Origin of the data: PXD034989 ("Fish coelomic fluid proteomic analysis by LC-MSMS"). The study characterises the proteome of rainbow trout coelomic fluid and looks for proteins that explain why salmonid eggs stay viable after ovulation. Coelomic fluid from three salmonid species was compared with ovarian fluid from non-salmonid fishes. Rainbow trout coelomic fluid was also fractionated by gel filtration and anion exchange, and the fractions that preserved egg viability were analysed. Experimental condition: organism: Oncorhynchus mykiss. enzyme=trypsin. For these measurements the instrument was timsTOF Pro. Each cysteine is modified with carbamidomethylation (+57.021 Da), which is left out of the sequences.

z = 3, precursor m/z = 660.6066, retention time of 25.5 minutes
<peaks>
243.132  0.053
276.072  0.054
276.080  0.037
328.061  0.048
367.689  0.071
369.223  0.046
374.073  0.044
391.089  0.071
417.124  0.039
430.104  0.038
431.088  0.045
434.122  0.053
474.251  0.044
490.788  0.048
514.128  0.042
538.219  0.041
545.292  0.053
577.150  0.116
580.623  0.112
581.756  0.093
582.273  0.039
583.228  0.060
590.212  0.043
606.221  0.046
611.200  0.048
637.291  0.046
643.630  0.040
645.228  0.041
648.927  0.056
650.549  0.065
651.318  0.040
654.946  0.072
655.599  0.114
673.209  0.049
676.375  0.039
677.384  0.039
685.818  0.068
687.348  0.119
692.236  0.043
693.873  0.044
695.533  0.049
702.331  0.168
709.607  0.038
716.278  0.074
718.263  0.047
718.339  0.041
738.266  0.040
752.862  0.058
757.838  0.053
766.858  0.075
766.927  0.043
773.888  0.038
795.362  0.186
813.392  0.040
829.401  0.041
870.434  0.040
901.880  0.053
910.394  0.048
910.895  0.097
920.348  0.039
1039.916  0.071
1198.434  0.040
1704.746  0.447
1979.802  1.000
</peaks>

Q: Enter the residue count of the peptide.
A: Residues: 16.

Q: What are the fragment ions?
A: 545.29 [y4]; 813.39 [y6]; 581.76 [y9++]; 702.33 [y11++]; 766.86 [y12++]; 795.36 [y13++]; 1704.75 [y14]; 910.39 [y15++]; 391.09 [b3]; 577.15 [b5]; 718.26 [b12++]; 757.84 [y12-H2O++]; 901.88 [y15-NH3++]; 430.10 [b4-H2O]; 1979.80 [p]; 417.12 [internal DDGE]; 910.90 [y15++ M+1]

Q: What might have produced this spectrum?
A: CDDGELQYGEHMPICR
Probability: 99%